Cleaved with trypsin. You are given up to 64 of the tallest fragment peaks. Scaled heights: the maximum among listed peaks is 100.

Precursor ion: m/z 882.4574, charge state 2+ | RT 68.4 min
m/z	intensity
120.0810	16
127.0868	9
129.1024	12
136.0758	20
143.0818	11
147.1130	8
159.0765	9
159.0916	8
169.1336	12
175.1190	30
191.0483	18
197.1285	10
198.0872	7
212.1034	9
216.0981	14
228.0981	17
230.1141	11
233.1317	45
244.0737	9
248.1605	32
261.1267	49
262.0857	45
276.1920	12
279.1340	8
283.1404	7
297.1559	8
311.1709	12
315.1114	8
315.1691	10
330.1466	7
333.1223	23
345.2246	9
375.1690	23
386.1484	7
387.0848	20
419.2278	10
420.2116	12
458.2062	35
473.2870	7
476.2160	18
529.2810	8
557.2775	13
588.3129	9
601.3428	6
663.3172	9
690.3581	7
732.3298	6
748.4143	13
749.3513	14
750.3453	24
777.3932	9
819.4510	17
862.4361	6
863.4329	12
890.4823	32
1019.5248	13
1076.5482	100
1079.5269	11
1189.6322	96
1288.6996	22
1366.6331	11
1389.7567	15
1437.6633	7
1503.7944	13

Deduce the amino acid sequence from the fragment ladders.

For precursor m/z 882.4574 and charge 2+: neutral mass 1762.900 Da.

y ladder, starting at 19.018 for water plus a proton, read from the C-terminus:
y1 175.1190: +156.1012 = R
y3 345.2246: +170.1056 = possibly A + V, or G + L/I
y4 473.2870: +128.0624 = Q
y5 601.3428: +128.0558 = Q
y6 748.4143: +147.0715 = F
y7 819.4510: +71.0367 = A
y8 890.4823: +71.0313 = A
y9 1019.5248: +129.0425 = E
y10 1076.5482: +57.0234 = G
y11 1189.6322: +113.0840 = L/I
y12 1288.6996: +99.0674 = V
y13 1389.7567: +101.0571 = T
y14 1503.7944: +114.0377 = N
Interval from the last y ion to the full peptide (MH+): 260.11 = possibly L/I + M(+15.99), or P + Y

b ions: N-terminus first, starting mass one proton (1.007):
b2 261.1267: +260.1194 = possibly L/I + M(+15.99), or P + Y
b3 375.1690: +114.0423 = N
b4 476.2160: +101.0470 = T

Combined: (260.1194 Da)NTVLGEAAFQQ(170.1056 Da)R. These steps give only the mass of each gap. I and L are not distinguished.

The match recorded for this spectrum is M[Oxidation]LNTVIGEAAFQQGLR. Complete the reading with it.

260.1194: M[Oxidation]L, 260.119 by calculation
170.1056: GL, 170.106 by calculation
Calculated mass 1762.904 Da; observed 1762.900 Da.

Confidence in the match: very strong
What each peak is:
mz,ion
120.0810,F immonium
143.0818,int AA
175.1190,y1
197.1285,b2-CH4SO
198.0872,int NT-H2O
216.0981,int NT
233.1317,a2
261.1267,b2
297.1559,int NTV-H2O
311.1709,b3-CH4SO
315.1691,int NTV
345.2246,y3
375.1690,b3
458.2062,b4-H2O
473.2870,y4
476.2160,b4
557.2775,b5-H2O
601.3428,y5
748.4143,y6
819.4510,y7
890.4823,y8
1019.5248,y9
1076.5482,y10
1189.6322,y11
1288.6996,y12
1389.7567,y13
1503.7944,y14